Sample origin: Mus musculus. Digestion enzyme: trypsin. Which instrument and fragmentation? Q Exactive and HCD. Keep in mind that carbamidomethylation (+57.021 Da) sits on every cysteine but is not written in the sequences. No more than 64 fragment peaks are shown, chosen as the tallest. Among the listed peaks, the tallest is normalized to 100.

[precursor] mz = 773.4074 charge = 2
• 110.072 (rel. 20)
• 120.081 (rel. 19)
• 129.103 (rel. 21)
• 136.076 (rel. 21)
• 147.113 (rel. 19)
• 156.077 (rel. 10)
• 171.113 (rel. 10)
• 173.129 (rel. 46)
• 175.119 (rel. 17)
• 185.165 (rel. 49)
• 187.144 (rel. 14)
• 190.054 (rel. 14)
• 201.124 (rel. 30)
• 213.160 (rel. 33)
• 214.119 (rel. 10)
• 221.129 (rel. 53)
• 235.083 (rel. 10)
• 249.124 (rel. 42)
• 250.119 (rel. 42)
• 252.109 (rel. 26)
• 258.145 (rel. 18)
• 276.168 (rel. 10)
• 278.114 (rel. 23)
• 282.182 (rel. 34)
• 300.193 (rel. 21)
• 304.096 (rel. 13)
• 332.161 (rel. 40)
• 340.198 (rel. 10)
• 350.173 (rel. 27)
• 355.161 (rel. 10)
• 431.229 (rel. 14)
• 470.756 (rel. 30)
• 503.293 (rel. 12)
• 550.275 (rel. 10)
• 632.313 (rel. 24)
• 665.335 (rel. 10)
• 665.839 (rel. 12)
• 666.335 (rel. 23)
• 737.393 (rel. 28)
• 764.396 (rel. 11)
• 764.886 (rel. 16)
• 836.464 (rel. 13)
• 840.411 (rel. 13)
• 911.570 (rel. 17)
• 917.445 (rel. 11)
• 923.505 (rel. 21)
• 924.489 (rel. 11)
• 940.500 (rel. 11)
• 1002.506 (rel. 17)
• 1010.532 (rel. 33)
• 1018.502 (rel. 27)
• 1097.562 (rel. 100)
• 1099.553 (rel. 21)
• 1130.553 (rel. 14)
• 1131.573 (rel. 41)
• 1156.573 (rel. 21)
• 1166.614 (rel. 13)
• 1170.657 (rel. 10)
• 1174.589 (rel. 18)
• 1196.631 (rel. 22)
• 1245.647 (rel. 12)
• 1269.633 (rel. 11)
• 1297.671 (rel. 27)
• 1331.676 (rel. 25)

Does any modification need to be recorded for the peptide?
No, there is none to report.

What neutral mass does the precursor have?
In daltons, 1544.800, from (m/z − 1.00728) × 2.

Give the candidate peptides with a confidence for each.
- TFTVSSSVSFQVTR, 0.99

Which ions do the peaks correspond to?
175.12: y1 +R | 276.17: y2 +T | 503.29: y4 +QV | 737.39: y6 +SF | 836.46: y7 +V | 923.51: y8 +S | 1010.53: y9 +S | 1097.56: y10 +S | 1196.63: y11 +V | 1297.67: y12 +T | 249.12: b2 +TF | 350.17: b3 +T | 332.16: b3-H2O | 431.23: b4-H2O | 221.13: a2 | 764.40: parent-H2O++ | 764.89: parent-NH3++ | 120.08: F immonium

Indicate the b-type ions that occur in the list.
b2 and b3.